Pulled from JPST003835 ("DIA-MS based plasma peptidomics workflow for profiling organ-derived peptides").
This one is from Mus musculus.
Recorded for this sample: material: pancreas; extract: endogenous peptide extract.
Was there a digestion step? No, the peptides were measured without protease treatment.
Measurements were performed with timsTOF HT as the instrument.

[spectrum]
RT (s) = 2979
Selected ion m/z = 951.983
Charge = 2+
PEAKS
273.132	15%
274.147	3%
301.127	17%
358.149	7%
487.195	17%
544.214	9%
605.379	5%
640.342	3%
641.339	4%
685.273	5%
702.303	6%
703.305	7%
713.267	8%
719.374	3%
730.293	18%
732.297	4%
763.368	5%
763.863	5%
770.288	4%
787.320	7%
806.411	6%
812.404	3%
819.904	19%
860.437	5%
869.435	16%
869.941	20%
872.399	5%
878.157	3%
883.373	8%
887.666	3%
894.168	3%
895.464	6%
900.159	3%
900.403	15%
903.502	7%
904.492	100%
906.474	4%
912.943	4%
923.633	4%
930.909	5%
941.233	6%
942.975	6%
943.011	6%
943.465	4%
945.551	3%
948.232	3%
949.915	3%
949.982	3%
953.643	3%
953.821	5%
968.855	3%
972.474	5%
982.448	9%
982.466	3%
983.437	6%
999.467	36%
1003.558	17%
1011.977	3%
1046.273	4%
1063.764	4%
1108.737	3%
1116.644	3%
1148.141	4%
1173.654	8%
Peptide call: NWGEGWGLVPSDRALVF
ID confidence: firm
Matched intensity: 73%; Backbone bonds with an ion: 12 of 16; Observed mass: 1901.951 Da; Order not fixed by the main ion series: N1-W2, P10-D12, R13-A14
Marked peaks:
  273.132 a2
  301.127 b2
  358.149 b3
  487.195 b4
  544.214 b5
  605.379 y5
  640.342 PSDRAL internal
  702.303 a6
  713.267 b6-NH3
  730.293 b6
  763.368 b14++
  763.863 b14++ 13C
  770.288 b7-NH3
  787.320 b7
  819.904 b15++
  860.437 b16-H2O++
  869.435 b16++
  869.941 b16++ 13C
  872.399 a8
  883.373 b8-NH3
  900.403 b8
  904.492 y8
  942.975 parent-H2O++
  943.465 parent-NH3++
  982.448 b9-NH3
  999.467 b9
  1003.558 y9
  1116.644 y10
  1173.654 y11